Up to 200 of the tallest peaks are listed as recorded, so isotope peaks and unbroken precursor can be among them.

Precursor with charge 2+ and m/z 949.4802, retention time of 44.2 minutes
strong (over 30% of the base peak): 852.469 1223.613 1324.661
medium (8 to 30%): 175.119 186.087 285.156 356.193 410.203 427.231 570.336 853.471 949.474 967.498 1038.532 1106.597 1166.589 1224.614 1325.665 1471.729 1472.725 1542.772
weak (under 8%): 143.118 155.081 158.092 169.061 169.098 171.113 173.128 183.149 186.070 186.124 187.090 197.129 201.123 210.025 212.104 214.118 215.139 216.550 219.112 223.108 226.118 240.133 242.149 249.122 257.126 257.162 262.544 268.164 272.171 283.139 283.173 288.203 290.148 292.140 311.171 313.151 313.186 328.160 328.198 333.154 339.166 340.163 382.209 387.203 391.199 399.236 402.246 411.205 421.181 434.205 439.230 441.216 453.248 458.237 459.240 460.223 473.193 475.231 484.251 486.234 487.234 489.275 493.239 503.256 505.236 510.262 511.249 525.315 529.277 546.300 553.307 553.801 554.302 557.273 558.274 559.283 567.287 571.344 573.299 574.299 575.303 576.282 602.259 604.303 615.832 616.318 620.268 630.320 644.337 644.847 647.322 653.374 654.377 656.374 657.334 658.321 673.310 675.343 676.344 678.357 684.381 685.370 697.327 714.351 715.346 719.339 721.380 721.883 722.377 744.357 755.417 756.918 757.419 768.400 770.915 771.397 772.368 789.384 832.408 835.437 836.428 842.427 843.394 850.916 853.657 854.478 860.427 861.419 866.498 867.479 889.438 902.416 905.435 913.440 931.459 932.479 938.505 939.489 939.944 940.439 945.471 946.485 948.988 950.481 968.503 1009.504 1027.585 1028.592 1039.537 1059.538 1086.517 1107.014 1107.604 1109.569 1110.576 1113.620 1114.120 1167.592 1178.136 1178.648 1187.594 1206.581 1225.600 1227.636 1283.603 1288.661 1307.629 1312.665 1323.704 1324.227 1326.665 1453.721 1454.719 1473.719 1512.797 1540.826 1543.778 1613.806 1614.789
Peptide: ANVAAFTGGAADPANPANLR (prob. 0.99)
Modified residues: none
Mass error: +0.9 ppm
Matched intensity: 72%
Backbone bonds with an ion: 17 of 19
Protein: Flavin-dependent oxidoreductase (FRAAL4742, Q0RGK4)
Measured neutral mass: 1896.946 Da
Residues whose order the peaks leave open: A1-N2, P16-A17
Ions assigned:
143.118	int(VA-CO)
158.092	a2
169.061	b2-NH3
169.098	int(PA)
171.113	int(VA)
175.119	y1
186.087	b2
186.124	int(NV-CO)
187.090	b2 iso1
212.104	int(NP)
214.118	int(NV)
219.112	int(AF)
242.149	int(VAA)
249.122	int(FT)
257.126	int(GGAA)
257.162	a3
283.139	int(PAN)
285.156	b3
288.203	y2
290.148	int(AAF)
328.198	a4
339.166	b4-NH3
356.193	b4
391.199	int(AAFT)
399.236	a5
402.246	y3
410.203	b5-NH3
411.205	b5-NH3 iso1
427.231	b5
546.300	a6
553.307	y5-NH3
557.273	b6-NH3
558.274	b6-NH3 iso1
570.336	y5
571.344	y5 iso1
574.299	b6
575.303	b6 iso1
657.334	b7-H2O
658.321	b7-NH3
675.343	b7
676.344	b7 iso1
684.381	y6
714.351	b8-H2O
715.346	b8-NH3
755.417	y7
772.368	b9-NH3
789.384	b9
835.437	y8-NH3
843.394	b10-NH3
852.469	y8
853.471	y8 iso1
854.478	y8 iso2
860.427	b10
931.459	b11
949.474	precursor(2+)
967.498	y9
968.503	y9 iso1
1038.532	y10
1039.537	y10 iso1
1109.569	y11
1110.576	y11 iso1
1166.589	y12
1167.592	y12 iso1
1206.581	y13-NH3
1223.613	y13
1224.614	y13 iso1
1307.629	y14-NH3
1324.661	y14
1325.665	y14 iso1
1326.665	y14 iso2
1453.721	y15-H2O
1454.719	y15-H2O iso1
1471.729	y15
1472.725	y15 iso1
1473.719	y15 iso2
1542.772	y16
1543.778	y16 iso1
1613.806	y17

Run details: The sample material stems from Frankia alni ACN14a. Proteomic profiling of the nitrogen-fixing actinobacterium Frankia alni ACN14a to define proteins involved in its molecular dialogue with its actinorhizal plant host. Sample conditions: strain: ACN14a. Enzyme used for proteolysis: trypsin. Instrument = Q Exactive.